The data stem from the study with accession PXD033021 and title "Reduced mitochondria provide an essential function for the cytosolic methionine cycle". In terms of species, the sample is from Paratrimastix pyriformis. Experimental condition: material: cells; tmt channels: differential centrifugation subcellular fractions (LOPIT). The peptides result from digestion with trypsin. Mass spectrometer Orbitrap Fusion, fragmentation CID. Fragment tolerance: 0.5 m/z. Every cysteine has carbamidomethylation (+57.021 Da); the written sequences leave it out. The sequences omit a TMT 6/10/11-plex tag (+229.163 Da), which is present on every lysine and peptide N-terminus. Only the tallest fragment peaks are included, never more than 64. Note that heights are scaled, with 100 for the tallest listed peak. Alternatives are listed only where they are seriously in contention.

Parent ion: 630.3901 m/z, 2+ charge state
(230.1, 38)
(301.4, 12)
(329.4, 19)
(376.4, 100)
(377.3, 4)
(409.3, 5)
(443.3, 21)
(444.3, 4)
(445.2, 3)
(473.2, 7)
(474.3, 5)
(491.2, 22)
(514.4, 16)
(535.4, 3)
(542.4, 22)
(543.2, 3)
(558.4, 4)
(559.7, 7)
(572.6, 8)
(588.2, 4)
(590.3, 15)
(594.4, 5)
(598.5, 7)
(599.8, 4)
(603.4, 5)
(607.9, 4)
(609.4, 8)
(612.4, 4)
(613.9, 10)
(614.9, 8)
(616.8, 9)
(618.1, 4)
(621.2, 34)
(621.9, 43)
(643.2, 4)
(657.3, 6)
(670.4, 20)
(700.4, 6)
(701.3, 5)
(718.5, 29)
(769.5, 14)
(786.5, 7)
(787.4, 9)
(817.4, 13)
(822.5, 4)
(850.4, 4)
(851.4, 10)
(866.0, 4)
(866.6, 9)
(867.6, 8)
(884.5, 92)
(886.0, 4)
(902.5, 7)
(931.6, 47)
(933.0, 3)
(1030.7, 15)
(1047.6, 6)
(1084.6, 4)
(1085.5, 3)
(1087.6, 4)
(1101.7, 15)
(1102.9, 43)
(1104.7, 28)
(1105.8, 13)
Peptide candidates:
- VNVQVDK - near certain, 99%
Modified residues: only the fixed ones; Calculated mass: 1258.7651 Da; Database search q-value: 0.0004; Protein: Radial spoke protein 3 (PAPYR_2866, A0ABQ8UPA8); Species: Paratrimastix pyriformis; Order taken from the database: none
Interpreted peaks: y1 at 376.4, b6 at 884.5, y6 at 931.6, p-H2O++ at 621.2, y4 at 718.5, b3 at 542.4, b2 at 443.3, b4 at 670.4, b1 at 329.4, a3 at 514.4, y3 at 590.3, b5 at 769.5, y5 at 817.4, a1 at 301.4, b6-H2O at 866.6, y2-H2O at 473.2, y4-H2O at 700.4, y5++ at 409.3, b2 M+1 at 444.3, y1 M+1 at 377.3, b3 M+1 at 543.2